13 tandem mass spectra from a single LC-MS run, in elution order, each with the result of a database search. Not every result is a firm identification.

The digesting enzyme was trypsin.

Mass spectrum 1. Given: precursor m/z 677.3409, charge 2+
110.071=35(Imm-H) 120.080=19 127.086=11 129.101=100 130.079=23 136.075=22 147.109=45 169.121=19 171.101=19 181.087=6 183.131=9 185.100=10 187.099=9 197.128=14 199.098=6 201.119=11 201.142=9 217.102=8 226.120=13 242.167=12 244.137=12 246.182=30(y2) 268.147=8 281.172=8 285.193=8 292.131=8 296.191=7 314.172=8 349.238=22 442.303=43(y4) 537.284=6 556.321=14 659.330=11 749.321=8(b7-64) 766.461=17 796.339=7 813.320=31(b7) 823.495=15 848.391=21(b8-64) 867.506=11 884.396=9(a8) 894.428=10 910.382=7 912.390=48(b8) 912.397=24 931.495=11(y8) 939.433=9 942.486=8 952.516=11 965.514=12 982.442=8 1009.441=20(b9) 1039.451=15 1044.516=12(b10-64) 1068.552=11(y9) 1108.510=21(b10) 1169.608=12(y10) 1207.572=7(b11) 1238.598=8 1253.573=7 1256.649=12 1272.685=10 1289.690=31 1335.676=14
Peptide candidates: {"PSTHNM(ox)EVPVVK": 0.99}
Observed mass: 1352.667 Da | Residues whose order the peaks leave open: P1-S2, N5-E7

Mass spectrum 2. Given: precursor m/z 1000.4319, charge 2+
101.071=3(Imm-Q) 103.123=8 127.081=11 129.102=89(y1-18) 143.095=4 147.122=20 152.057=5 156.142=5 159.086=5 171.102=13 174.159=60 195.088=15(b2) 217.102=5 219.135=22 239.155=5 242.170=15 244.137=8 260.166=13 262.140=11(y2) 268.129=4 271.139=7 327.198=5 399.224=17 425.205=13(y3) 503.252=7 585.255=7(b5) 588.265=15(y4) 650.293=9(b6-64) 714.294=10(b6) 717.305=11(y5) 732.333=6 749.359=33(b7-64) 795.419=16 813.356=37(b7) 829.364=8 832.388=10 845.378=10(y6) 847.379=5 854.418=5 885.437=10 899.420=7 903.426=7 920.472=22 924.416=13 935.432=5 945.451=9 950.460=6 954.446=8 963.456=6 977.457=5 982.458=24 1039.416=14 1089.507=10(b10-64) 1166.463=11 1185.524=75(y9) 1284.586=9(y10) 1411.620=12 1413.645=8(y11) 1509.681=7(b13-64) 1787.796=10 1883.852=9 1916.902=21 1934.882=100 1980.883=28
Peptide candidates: {"HGM(ox)KDEVPGWQEYYDK isolated at M+2": 0.90}
Observed mass: 1998.849 Da (M+2 peak) | Residues whose order the peaks leave open: H1-G2, M3-D5, P8-W10, D15-K16

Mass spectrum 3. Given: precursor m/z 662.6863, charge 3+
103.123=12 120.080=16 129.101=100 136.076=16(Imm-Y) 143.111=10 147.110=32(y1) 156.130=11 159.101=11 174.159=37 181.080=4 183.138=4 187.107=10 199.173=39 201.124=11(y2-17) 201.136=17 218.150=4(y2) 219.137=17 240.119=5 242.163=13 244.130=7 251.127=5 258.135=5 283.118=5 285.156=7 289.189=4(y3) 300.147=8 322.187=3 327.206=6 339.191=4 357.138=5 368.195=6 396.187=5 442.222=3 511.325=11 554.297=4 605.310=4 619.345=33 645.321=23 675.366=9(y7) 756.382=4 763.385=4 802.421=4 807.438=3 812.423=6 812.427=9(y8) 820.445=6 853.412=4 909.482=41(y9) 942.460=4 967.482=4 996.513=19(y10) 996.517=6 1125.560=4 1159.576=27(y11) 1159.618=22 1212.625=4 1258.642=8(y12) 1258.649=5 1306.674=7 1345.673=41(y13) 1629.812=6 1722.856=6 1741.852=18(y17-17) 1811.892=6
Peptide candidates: {"LIQN(deam)GISVYSPHTAVDAAK isolated at M+1": 0.80, "LIQNGISVYSPHTAVDAAK isolated at M+2": 0.10}
Observed mass: 1985.037 Da (M+1 peak)

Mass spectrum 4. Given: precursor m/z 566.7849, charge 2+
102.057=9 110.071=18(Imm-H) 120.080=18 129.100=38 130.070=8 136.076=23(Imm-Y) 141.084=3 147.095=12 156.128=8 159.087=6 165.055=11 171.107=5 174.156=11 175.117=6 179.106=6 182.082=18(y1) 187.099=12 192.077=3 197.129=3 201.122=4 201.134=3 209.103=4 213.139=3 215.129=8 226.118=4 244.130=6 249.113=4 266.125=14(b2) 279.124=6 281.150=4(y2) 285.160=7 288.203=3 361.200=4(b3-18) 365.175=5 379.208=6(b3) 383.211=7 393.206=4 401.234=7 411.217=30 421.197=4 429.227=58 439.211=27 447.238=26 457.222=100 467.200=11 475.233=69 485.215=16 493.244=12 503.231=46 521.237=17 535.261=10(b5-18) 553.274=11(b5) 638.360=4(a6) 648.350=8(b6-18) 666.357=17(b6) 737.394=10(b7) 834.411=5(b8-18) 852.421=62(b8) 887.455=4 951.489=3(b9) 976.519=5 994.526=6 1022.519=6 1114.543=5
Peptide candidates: {"HQLSSLADVY": 0.99}
Observed mass: 1131.555 Da | Residues whose order the peaks leave open: H1-Q2

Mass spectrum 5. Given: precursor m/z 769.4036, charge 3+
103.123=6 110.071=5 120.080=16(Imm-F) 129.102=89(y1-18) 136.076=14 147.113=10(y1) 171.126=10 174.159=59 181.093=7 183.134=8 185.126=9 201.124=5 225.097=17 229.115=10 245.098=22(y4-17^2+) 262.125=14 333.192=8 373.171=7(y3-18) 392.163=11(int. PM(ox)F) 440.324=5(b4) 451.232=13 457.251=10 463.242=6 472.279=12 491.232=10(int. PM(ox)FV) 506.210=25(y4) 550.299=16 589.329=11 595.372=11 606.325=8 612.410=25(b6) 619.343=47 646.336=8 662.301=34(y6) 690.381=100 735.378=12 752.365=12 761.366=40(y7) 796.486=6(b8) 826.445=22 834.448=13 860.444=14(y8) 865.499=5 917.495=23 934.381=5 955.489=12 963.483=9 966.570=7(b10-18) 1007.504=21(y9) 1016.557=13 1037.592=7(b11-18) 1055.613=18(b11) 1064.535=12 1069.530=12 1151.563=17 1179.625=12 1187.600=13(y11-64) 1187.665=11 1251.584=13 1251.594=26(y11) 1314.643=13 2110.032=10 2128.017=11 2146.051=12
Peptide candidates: {"KVVITAPSSTAPM(ox)FVVGVN(deam)EDK": 0.75, "KVVITAPSSTAP(ox)MFVVGVN(deam)EDK": 0.10}
Observed mass: 2305.189 Da

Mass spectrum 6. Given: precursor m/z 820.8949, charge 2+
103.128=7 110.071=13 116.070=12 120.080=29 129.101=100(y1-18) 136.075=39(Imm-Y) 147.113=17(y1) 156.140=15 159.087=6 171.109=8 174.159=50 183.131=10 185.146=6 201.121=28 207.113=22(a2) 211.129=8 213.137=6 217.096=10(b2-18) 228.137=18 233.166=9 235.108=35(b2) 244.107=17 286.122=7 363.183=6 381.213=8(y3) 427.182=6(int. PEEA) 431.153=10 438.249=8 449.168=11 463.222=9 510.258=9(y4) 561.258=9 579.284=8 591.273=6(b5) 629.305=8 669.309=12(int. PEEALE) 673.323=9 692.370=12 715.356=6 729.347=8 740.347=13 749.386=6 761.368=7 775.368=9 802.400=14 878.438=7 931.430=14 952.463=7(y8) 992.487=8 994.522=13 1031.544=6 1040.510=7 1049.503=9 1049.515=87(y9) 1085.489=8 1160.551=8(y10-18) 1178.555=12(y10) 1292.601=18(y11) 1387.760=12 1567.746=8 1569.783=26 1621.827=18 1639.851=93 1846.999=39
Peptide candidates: {"YALNEPEEALEAYK isolated at M+1": 0.99}
Observed mass: 1639.775 Da (M+1 peak) | Residues whose order the peaks leave open: Y1-A2, E7-L10, A12-Y13

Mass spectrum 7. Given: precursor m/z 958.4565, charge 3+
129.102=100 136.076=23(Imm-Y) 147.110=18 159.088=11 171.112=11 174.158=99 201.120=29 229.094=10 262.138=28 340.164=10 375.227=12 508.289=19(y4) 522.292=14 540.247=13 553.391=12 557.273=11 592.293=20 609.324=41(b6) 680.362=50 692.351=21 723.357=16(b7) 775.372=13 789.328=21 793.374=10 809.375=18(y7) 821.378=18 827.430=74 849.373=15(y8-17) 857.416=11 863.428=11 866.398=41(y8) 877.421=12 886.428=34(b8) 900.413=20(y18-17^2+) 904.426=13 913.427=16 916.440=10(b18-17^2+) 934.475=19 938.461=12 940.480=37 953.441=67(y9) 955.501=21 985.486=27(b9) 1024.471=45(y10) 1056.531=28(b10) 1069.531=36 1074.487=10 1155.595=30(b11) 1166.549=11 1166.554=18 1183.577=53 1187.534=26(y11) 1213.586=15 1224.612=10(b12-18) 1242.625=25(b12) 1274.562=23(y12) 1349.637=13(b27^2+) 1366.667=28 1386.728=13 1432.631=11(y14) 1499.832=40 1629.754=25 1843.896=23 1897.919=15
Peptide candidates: {"GHFGPLNYVAVSPTGTSYASGGEDGYIR isolated at M+1": 0.99}
Observed mass: 2872.348 Da (M+1 peak) | Residues whose order the peaks leave open: G1-L6, P13-T14, G15-T16, G22-D24, G25-I27

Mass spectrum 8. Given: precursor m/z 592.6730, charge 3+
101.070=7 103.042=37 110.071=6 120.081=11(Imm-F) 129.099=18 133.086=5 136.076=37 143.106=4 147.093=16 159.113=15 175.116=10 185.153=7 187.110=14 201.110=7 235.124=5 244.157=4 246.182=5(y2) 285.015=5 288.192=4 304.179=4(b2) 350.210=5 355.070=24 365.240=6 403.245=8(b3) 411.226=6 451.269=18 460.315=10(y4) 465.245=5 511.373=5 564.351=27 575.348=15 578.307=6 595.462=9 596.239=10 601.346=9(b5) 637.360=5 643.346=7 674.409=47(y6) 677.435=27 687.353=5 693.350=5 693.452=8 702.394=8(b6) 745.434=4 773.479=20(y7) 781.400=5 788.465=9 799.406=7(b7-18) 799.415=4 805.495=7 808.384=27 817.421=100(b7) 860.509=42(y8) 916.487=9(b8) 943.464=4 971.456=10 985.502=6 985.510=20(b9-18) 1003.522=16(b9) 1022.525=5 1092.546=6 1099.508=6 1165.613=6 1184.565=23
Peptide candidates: {"FRVPTTDVSVVDLTVK": 0.90}
Observed mass: 1774.997 Da | Residues whose order the peaks leave open: F1-R2, P4-T5, V11-D12, L13-T14, V15-K16

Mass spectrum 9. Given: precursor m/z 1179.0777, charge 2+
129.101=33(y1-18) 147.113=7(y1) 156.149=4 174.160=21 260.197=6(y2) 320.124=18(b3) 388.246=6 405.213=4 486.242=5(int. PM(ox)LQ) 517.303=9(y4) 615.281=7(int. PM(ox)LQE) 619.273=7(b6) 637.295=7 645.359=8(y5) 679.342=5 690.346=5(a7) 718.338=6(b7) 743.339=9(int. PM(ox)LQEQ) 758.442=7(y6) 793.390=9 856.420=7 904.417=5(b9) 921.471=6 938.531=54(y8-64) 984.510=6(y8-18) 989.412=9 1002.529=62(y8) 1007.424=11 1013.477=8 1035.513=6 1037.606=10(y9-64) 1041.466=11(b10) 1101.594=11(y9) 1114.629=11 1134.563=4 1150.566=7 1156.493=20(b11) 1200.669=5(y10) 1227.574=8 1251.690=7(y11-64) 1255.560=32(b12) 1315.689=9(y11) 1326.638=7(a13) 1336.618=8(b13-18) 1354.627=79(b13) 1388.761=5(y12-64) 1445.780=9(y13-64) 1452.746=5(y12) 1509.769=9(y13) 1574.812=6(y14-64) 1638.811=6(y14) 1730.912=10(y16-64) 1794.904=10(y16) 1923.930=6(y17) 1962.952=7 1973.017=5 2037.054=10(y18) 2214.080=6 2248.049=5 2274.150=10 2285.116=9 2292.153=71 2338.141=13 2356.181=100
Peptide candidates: {"GFDIEGVEGHDVVPM(ox)LQEQIK isolated at M+1": 0.85, "GFDIEGVEGHDVVP(ox)MLQEQIK isolated at M+1": 0.10}
Observed mass: 2356.141 Da (M+1 peak) | Residues whose order the peaks leave open: G1-D3, P14-M15, E18-Q19

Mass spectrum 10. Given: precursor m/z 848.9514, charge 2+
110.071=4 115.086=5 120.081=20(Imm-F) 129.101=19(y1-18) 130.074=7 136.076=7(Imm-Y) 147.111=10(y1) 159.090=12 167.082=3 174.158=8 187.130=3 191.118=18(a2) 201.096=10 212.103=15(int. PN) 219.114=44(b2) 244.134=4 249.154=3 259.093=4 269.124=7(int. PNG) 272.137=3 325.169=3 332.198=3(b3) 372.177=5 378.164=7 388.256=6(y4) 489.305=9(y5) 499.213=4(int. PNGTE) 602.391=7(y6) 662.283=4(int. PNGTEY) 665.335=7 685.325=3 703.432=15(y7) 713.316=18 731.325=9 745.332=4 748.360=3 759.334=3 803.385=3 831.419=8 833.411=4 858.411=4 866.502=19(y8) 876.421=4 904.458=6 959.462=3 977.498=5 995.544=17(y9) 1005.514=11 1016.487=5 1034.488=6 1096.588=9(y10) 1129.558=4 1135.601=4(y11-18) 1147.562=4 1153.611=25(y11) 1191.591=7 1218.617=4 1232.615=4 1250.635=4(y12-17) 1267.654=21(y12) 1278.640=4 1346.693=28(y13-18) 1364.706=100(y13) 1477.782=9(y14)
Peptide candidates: {"FALPNGTEYTLTGIAK isolated at M+1": 0.99}
Observed mass: 1695.888 Da (M+1 peak) | Residues whose order the peaks leave open: F1-A2, G13-A15

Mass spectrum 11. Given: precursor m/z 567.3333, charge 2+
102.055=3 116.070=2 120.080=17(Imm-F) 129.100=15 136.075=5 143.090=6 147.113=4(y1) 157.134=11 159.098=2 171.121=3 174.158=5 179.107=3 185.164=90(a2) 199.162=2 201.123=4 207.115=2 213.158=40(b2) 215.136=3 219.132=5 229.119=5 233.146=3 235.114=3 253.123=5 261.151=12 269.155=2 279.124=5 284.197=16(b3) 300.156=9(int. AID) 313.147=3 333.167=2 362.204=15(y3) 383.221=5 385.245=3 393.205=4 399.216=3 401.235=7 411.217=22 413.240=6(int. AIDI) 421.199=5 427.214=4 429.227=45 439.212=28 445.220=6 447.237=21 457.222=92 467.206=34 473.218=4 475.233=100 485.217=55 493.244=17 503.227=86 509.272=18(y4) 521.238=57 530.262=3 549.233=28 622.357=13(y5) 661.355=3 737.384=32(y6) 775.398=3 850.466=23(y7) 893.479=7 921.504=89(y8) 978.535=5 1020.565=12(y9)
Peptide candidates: {"LVAIDIFTNK": 0.99}
Observed mass: 1132.652 Da | Residues whose order the peaks leave open: T8-N9

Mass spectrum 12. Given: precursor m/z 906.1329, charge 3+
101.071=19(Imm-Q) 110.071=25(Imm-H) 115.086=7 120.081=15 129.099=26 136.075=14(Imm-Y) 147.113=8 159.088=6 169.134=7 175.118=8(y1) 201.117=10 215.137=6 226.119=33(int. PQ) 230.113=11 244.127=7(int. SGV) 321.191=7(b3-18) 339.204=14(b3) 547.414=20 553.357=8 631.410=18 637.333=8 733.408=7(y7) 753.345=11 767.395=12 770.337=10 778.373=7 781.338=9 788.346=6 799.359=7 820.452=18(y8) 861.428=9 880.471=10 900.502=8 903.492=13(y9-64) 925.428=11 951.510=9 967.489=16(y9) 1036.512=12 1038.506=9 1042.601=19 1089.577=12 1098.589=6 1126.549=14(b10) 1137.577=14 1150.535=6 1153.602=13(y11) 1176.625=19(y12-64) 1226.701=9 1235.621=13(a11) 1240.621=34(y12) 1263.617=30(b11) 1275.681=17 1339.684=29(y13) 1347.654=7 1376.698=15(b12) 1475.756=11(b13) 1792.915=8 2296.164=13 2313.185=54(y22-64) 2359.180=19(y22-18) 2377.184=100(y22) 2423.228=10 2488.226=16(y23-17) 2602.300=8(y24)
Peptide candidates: {"LPQPDYANLNHLVSSVM(ox)SGVTTSLR isolated at M+1": 0.90}
Observed mass: 2715.377 Da (M+1 peak) | Residues whose order the peaks leave open: P2-Q3, P4-N10, S15-V16, G19-L24

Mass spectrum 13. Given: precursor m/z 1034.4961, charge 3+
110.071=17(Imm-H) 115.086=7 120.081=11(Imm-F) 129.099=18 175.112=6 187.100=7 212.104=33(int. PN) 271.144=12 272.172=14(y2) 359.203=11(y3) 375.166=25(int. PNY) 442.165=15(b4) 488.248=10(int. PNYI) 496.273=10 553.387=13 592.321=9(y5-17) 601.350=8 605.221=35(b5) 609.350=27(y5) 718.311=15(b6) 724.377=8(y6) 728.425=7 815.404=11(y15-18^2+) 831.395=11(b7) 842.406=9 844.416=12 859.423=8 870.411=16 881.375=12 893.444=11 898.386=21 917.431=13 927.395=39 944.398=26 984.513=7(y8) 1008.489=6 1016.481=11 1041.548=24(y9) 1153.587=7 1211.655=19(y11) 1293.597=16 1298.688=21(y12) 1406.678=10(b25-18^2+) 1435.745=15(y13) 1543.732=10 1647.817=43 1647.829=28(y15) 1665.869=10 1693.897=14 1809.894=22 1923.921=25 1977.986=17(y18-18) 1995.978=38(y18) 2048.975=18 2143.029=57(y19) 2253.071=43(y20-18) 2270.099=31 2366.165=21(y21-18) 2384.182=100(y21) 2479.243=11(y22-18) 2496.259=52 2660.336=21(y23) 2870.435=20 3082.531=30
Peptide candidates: {"DDPNYILQFANYPN(deam)HSGLGLFDIHSPR": 0.85, "DDPNYILQFAN(deam)YPNHSGLGLFDIHSPR": 0.10}
Observed mass: 3100.466 Da | Residues whose order the peaks leave open: D1-N4, A10-Y12, P13-N14, G17-L18, L20-F21, I23-H24, P26-R27